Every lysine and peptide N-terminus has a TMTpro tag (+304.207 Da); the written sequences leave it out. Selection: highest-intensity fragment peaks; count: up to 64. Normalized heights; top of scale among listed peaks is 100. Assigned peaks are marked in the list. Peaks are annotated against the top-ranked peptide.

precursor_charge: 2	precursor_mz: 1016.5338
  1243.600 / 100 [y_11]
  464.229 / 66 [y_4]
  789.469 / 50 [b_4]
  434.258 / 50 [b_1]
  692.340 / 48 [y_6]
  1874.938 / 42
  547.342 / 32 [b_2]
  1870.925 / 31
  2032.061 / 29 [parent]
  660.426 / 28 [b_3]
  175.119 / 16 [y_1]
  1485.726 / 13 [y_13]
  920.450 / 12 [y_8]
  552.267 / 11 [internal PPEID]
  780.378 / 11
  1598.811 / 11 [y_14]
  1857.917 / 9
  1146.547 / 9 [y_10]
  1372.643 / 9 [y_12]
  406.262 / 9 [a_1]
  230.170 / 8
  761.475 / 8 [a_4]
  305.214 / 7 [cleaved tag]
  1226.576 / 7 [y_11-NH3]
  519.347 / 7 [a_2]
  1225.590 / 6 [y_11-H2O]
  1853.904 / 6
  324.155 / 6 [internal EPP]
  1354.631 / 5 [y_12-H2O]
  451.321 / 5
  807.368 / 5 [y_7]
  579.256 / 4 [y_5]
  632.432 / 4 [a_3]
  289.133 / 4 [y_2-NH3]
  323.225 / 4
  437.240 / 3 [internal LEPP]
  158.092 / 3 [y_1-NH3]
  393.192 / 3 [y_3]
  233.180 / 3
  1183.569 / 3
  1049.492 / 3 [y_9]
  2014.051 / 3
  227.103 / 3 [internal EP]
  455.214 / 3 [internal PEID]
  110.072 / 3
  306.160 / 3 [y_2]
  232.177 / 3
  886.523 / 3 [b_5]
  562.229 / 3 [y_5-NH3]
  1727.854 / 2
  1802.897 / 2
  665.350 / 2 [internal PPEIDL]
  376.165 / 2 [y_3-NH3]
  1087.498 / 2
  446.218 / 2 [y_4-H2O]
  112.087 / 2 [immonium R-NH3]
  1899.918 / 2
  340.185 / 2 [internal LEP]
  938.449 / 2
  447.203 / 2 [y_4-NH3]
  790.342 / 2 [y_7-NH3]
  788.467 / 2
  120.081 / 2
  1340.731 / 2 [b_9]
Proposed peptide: EILEPPEIDLDASMR
Reliability: very high, 99%
Elemental formula: C82[13C]7H147N19[15N]2O30S
Monoisotopic mass: 2031.0519 Da
Precursor mass error: +0.6 ppm
Matched intensity: 81%
Backbone bonds with an ion: 14 of 14
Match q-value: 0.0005
Protein: Titin (TTN, Q8WZ42)
Residues: 19526-19540
Protein's organism: Homo sapiens
Precursor neutral mass: 2031.053 Da

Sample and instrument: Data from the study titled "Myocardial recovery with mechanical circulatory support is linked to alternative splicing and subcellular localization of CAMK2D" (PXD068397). Sample organism: Homo sapiens. The proteins underwent trypsin digestion. Mass spectrometer used: Q Exactive HF-X. Fragments with a clear isotope pattern were recalculated as singly charged ions.